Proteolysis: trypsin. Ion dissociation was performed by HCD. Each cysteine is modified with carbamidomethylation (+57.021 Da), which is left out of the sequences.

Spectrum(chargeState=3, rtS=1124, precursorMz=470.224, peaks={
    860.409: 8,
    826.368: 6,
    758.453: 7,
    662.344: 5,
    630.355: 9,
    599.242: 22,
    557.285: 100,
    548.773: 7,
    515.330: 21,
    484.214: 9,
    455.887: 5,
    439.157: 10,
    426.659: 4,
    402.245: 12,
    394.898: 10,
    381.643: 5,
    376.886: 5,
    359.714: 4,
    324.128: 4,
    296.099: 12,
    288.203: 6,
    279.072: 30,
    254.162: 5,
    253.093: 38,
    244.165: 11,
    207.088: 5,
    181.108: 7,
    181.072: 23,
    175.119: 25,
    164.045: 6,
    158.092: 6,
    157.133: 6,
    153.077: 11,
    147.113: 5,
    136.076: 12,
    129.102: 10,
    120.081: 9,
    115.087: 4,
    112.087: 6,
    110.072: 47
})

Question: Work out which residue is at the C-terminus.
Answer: Arginine, written R.

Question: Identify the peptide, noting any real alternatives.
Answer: [+43.0058]-HDPRDDDLNLR (confident, 99%)

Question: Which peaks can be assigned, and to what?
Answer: imm H (110.07); imm R-NH3 (112.09); a1 (153.08); y1-NH3 (158.09); y1 (175.12); b1 (181.07); int PR (254.16); y2 (288.20); b2 (296.10); b5-NH3++ (324.13); b6-NH3++ (381.64); y3 (402.25); b7-NH3++ (439.16); int DPRD (484.21); y4 (515.33); y9-NH3++ (548.77); y9++ (557.29); int PRDDD (599.24); y5 (630.36); y7 (860.41)

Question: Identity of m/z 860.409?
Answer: m/z 860.409 is y7: the last 7 residues (DDDLNLR), charge 1+.

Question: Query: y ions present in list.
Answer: y1, y2, y3, y4, y5, y7 and y9.